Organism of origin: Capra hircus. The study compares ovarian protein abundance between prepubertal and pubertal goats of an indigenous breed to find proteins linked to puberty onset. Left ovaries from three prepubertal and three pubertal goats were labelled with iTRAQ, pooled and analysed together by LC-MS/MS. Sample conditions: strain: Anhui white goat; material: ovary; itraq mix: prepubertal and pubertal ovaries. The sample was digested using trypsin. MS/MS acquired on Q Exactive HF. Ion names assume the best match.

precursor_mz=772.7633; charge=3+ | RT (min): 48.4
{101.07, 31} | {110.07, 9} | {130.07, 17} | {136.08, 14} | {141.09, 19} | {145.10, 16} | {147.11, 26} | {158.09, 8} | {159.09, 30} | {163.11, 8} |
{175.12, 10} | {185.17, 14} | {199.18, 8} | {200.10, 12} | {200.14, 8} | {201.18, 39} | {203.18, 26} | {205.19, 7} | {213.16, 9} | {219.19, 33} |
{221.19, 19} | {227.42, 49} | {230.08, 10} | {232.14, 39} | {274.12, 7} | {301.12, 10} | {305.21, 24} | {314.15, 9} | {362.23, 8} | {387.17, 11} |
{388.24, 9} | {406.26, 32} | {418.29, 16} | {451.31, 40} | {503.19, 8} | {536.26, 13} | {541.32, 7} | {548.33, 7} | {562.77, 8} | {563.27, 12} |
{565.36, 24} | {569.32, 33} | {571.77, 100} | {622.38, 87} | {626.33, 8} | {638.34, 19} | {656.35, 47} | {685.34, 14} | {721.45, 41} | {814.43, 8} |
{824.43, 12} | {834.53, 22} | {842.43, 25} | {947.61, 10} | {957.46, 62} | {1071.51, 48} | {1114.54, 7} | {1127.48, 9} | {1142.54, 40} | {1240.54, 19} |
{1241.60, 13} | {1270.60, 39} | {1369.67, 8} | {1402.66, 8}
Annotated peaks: y3 = 622.38; b5 = 957.46; b6 = 1071.51; b3 = 656.35; y4 = 721.45; y1 = 451.31; b7 = 1142.54; b8 = 1270.60; b2 = 569.32; b1 = 406.26; imm Q = 101.07; imm W = 159.09; b4 = 842.43; intact tag = 305.21; y2 = 565.36; y5 = 834.53; b3-H2O = 638.34; imm Y = 136.08; internal AQ = 200.10; b4-H2O = 824.43; y6 = 947.61; internal DN = 230.08; internal NAQ = 314.15; a4 = 814.43; b9 = 1369.67; a2 = 541.32; a7 = 1114.54; y2-NH3 = 548.33; internal SW = 274.12
Candidate: [iTRAQ8plex]-TYSWDNAQVILVGNK[iTRAQ8plex]
Confidence: moderate, 65%
Competing matches: [iTRAQ8plex]-TYSWDNAQVLLVGNK[iTRAQ8plex] (very weak, 30%)
Observed mass: 2315.268 Da